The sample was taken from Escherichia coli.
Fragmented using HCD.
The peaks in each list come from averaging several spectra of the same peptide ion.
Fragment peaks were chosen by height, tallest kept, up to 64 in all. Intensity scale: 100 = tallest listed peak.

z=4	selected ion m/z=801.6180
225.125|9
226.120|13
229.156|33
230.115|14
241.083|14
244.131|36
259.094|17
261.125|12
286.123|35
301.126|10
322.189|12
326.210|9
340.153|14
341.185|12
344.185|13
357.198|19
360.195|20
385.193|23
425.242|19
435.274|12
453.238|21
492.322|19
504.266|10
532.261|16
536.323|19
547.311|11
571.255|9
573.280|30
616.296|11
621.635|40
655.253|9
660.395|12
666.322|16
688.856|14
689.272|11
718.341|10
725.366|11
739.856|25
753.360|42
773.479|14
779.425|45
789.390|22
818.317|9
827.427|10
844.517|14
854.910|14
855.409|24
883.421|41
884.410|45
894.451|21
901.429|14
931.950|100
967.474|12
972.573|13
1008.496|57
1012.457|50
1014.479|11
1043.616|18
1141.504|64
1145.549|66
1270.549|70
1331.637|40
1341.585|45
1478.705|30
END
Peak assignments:
m/z 225.13: b2
m/z 226.12: internal-APG
m/z 241.08: internal-EE-H2O
m/z 259.09: internal-EE
m/z 286.12: internal-PGM
m/z 301.13: internal-YH
m/z 322.19: y2
m/z 340.15: b3
m/z 385.19: internal-PGMV
m/z 425.24: a4
m/z 435.27: y3
m/z 453.24: b4
m/z 532.26: internal-PGMVF
m/z 536.32: y4
m/z 571.26: b9^2
m/z 573.28: y9^2
m/z 616.30: b5
m/z 621.64: y15^3
m/z 666.32: y10^2
m/z 718.34: internal-PGMVFW
m/z 725.37: a6
m/z 739.86: y11^2
m/z 753.36: b6
m/z 779.43: y6
m/z 789.39: y12^2
m/z 854.91: y13^2
m/z 855.41: y13^2 isotope
m/z 883.42: y14^2
m/z 884.41: b7
m/z 894.45: y7
m/z 931.95: y15^2
m/z 967.47: y16^2
m/z 1008.50: y8
m/z 1012.46: b8
m/z 1141.50: b9
m/z 1145.55: y9
m/z 1270.55: b10
m/z 1331.64: y10
m/z 1341.59: b11
m/z 1478.71: y11
Candidate: Q(pyro)LDLYHMQEEAPGMVFWHNDGWTIFR [99%]
Modified residues: cyclisation to pyroglutamate on Q1
Molecular formula: C148H203N37O40S2
Share of listed intensity explained: 77%
Backbone bonds with an ion: 22 of 25
Protein's organism: Escherichia coli
Order not shown by the fragments: Q1-L2, G21-W22, F25-R26